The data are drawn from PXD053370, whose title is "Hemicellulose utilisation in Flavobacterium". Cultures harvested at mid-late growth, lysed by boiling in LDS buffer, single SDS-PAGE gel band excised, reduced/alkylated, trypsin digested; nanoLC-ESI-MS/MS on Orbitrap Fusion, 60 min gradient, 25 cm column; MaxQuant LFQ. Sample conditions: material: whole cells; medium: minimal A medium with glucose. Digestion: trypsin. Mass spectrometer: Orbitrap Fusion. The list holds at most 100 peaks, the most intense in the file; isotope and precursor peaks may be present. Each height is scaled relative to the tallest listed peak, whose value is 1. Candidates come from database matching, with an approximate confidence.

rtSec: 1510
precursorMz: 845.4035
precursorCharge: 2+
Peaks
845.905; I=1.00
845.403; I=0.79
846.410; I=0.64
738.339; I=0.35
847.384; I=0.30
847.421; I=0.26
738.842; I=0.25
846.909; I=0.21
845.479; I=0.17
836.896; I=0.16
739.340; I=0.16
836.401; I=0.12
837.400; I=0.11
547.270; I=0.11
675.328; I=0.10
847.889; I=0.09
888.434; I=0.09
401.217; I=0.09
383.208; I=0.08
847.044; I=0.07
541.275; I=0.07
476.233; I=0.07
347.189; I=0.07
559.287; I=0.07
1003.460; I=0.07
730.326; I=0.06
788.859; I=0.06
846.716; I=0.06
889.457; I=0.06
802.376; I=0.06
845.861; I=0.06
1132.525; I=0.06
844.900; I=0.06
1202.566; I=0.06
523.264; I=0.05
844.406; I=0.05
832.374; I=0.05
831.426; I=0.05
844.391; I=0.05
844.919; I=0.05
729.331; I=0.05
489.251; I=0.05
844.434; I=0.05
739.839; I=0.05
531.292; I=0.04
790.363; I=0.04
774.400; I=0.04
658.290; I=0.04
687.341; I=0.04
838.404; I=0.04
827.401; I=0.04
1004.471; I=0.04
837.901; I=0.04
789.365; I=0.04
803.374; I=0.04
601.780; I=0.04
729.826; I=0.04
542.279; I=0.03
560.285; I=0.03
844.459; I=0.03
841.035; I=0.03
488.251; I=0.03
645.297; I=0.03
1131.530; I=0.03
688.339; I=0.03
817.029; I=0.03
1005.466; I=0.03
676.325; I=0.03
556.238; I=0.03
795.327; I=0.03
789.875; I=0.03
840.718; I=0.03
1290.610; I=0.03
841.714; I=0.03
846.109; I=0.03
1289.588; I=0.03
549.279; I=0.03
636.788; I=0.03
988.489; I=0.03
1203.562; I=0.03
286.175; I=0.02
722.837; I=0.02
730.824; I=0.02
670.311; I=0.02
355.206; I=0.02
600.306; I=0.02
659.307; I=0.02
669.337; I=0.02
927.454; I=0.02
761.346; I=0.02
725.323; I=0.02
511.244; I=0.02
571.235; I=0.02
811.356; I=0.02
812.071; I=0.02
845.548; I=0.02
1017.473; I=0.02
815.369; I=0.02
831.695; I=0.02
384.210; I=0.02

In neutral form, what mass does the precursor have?
1688.792 Da = 2 × (m/z − 1.00728).

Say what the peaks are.
y3 (347.19) | y4 (476.23) | y5 (547.27) | y6 (675.33) | y7 (774.40) | y8 (831.43) | y9 (888.43) | y10 (1003.46) | y11 (1131.53) | y12 (1202.57) | y12(2+) (601.78) | y13 (1289.59) | y13(2+) (645.30) | y14(2+) (738.34) | y15(2+) (788.86) | b3 (401.22) | b4 (488.25) | b5 (559.29) | b6 (687.34) | b7 (802.38) | y6-17 (658.29) | y13-17(2+) (636.79) | y14-18(2+) (729.33) | b3-18 (383.21) | b5-18 (541.28) | b6-18 (669.34) | b6-17 (670.31) | a5 (531.29) | parent-18(2+) (836.40) | parent-17(2+) (836.90) | parent(2+) (845.40) | b3-18+i (384.21) | b5-18+i (542.28) | b5+i (560.29) | b6+i (688.34) | y14-18(2+)+i (729.83) | y14-18(2+)+2i (730.33) | y14-18(2+)+3i (730.82) | y14(2+)+i (738.84) | y14(2+)+2i (739.34) | y14(2+)+3i (739.84) | y15(2+)+i (789.37) | b7+i (803.37) | parent-17(2+)+i (837.40) | parent-17(2+)+2i (837.90) | parent-17(2+)+3i (838.40) | y10+i (1004.47) | y10+2i (1005.47) | y12+i (1203.56)

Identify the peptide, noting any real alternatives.
LTWSAQDGGVQAEEAK
Certainty: 99%

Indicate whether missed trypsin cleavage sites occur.
None.

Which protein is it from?
Gliding motility-associated protein GldC (BB050_00818, A0A1G5KC73, Flavobacterium anhuiense), residues 23 to 38.